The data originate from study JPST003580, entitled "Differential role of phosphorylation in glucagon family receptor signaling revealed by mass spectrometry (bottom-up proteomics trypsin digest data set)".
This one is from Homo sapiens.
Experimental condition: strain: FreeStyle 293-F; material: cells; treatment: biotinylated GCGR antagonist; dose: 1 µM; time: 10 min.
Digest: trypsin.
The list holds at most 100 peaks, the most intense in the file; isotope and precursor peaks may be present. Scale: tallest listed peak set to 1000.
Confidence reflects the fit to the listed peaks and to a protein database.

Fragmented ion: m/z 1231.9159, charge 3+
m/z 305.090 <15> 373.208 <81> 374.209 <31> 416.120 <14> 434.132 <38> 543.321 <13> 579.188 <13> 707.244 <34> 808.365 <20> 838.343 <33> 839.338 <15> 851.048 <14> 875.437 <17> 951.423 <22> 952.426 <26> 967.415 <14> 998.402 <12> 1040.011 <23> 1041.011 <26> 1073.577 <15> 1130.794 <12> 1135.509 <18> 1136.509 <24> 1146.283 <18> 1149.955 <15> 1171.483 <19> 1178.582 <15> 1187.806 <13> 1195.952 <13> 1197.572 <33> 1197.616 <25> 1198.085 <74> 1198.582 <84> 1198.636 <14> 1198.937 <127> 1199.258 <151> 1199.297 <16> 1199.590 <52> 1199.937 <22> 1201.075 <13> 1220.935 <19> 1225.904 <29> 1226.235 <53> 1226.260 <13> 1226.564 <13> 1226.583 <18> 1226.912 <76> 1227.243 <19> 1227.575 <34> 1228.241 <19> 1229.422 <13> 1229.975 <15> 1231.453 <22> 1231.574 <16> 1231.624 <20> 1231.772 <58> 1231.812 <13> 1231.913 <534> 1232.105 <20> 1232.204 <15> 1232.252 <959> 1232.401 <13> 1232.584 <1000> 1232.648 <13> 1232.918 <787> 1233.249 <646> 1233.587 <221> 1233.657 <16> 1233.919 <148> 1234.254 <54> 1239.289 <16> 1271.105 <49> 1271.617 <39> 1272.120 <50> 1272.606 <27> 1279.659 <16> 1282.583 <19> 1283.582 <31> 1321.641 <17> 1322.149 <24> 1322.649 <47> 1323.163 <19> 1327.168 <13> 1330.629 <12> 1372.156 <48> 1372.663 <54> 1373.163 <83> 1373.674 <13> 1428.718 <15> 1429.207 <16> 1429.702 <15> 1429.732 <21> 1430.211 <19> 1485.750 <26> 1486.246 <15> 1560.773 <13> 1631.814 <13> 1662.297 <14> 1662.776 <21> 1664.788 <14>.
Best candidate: (cam)-C(cam)SEGSFLLTTFPRPVTVEPMDQLDDEEGLPEK - very weak, 25%
Annotation: {"1232.584": "precursor^3+ 2nd isotope", "1232.252": "precursor^3+ isotope", "1232.918": "precursor^3+ 3rd isotope", "1231.913": "precursor^3+", "1373.163": "y24^2+ 2nd isotope", "373.208": "y3", "1372.663": "y24^2+ isotope", "1226.235": "precursor-18^3+ isotope", "1272.120": "y22^2+ 2nd isotope", "1271.105": "y22^2+", "1372.156": "y24^2+", "1322.649": "y23^2+ 2nd isotope", "1271.617": "y22^2+ isotope", "434.132": "b3", "707.244": "b6-18", "838.343": "b7", "1197.572": "y21^2+", "374.209": "y3 isotope", "1225.904": "precursor-18^3+", "952.426": "b8 isotope", "1136.509": "b10-18 isotope", "1322.149": "y23^2+ isotope", "1040.011": "b18^2+", "951.423": "b8", "808.365": "y14^2+", "1282.583": "b11-18", "1135.509": "b10-18", "875.437": "b15^2+", "1321.641": "y23^2+", "305.090": "b2", "1428.718": "y25^2+", "416.120": "b3-18", "543.321": "y5", "1226.260": "precursor-17^3+", "1226.564": "precursor-18^3+ 2nd isotope", "1373.674": "y24^2+ 3rd isotope"}